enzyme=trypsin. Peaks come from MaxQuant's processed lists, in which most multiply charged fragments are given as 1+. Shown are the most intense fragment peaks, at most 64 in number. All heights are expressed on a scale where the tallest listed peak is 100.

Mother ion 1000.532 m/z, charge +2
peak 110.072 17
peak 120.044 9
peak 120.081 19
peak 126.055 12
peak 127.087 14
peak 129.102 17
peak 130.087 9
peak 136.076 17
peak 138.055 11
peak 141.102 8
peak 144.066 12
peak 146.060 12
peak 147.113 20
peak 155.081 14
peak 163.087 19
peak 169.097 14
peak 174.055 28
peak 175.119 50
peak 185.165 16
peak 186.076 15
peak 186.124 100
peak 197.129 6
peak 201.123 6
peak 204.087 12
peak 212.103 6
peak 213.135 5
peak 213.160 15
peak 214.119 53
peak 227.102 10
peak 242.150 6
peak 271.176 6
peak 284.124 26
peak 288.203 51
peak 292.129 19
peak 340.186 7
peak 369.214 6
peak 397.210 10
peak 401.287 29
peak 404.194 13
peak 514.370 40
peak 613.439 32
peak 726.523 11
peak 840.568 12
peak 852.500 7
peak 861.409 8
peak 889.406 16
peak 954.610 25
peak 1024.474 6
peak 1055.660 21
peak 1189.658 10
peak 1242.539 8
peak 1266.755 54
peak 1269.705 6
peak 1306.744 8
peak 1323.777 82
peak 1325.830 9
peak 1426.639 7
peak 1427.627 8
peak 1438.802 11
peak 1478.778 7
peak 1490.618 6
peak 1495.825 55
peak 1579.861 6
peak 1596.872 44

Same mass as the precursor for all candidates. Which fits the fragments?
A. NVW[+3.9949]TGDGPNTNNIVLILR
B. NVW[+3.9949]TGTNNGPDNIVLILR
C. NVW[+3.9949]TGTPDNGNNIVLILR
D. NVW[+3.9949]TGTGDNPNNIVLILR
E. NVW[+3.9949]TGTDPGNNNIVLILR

A
Per candidate, the matched b and y ions number 16 for A, 12 for B, 13 for C, 13 for D and 13 for E.

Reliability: fairly confident
Labelled peaks:
ion	m/z
a(2)	186.124
y(12)	1323.777
y(14)	1495.825
y(11)	1266.755
b(2)	214.119
y(2)	288.203
y(1)	175.119
y(15)	1596.872
y(4)	514.370
y(5)	613.439
y(3)	401.287
y(8)	954.610
y(9)	1055.660
internal-W[+3.9949]T	292.129
internal-IV-CO	185.165
internal-IV	213.160
internal-GP	155.081
internal-GP-CO	127.087
b(3)	404.194
y(7)	840.568
y(13)	1438.802
y(6)	726.523
y(12)-NH3	1306.744
y(2)-NH3	271.176
internal-PN	212.103